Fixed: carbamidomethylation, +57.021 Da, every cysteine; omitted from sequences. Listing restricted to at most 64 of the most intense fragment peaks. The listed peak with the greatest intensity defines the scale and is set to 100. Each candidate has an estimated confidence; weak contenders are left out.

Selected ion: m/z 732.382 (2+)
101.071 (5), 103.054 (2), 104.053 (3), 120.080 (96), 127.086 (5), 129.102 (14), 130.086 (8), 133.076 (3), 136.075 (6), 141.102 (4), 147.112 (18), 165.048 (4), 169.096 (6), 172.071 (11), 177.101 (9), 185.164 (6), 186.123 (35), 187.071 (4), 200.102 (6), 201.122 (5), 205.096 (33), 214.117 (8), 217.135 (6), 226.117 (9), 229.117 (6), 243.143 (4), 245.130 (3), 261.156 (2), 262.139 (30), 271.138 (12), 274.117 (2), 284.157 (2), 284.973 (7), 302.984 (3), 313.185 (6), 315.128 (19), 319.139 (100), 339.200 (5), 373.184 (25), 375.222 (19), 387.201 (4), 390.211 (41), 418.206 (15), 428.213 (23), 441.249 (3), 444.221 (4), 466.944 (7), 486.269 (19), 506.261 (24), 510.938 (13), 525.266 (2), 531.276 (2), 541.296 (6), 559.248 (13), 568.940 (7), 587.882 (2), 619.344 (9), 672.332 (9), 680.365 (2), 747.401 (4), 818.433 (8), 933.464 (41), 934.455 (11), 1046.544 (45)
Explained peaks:
y(1) +K	147.112
y(2) +D	262.139
y(3) +I	375.222
y(4) +M	506.261
y(5) +L	619.344
y(6) +Q	747.401
y(7) +A	818.433
y(8) +D	933.464
y(9) +I	1046.544
b(2) +FG	205.096
b(3) +N	319.139
b(4) +V	418.206
y(1)-H2O	129.102
y(1)-NH3	130.086
a(2)	177.101
a(4)	390.211
int. GN	172.071
int. NV-CO	186.123
int. DA	187.071
int. AQ	200.102
int. ID-CO	201.122
int. NV	214.117
int. LM-CO	217.135
int. ID	229.117
int. LM	245.130
int. GNV	271.138
int. AQL	313.185
int. DAQ	315.128
int. IDAQ	428.213
int. AQLM	444.221
int. QLMI	486.269
immonium Q	101.071
immonium M	104.053
immonium F	120.080
Potential peptides: {"FGNVIDAQLMIDK": "99%"}
Modifications: none
Calculated monoisotopic mass: 1462.7490 Da
Matched intensity: 80%
Backbone bonds with an ion: 11 of 12
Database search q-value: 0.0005
Order not fixed by the main ion series: F1-G2

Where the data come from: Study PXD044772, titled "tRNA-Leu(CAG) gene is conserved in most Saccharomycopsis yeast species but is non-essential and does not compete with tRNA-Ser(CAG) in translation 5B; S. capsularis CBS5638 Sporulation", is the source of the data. Sample source (organism): Saccharomycopsis capsularis. Sample conditions: strain: CBS5638; material: cells; treatment: sporulation; time: 24 days; medium: YM agar. The protease used was trypsin. Run on Q Exactive. Peaks come from MaxQuant's processed lists, in which most multiply charged fragments are given as 1+.